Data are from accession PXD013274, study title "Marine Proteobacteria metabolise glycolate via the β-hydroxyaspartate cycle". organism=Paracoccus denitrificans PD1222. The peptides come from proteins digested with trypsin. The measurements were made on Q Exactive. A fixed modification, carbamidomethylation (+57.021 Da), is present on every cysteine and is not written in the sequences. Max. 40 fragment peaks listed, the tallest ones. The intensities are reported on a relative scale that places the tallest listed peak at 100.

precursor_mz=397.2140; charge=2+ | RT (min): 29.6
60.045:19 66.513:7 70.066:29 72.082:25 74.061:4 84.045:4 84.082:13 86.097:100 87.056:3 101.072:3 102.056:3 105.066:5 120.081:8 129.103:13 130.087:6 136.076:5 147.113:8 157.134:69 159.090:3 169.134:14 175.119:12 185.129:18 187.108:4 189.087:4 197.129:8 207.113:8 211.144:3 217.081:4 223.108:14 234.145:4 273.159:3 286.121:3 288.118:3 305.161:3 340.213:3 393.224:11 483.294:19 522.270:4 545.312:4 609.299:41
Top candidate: ALSEAFR - very likely
Modified residues: none
Formula: C35H56N10O11
Calculated mass: 792.4130 Da
Mass error: +0.6 ppm
Matched intensity: 59%
Source protein: Pseudouridine synthase (Pden_0790, A1B058)
Location: 162-168
Labelled peaks:
175.12: y1
393.22: y3
522.27: y4
609.30: y5
185.13: b2
305.16: y2-NH3
157.13: a2
189.09: internal SE-CO
217.08: internal SE
288.12: internal SEA
60.05: immonium S
84.05: immonium E-H2O
86.10: immonium L/I
102.06: immonium E
120.08: immonium F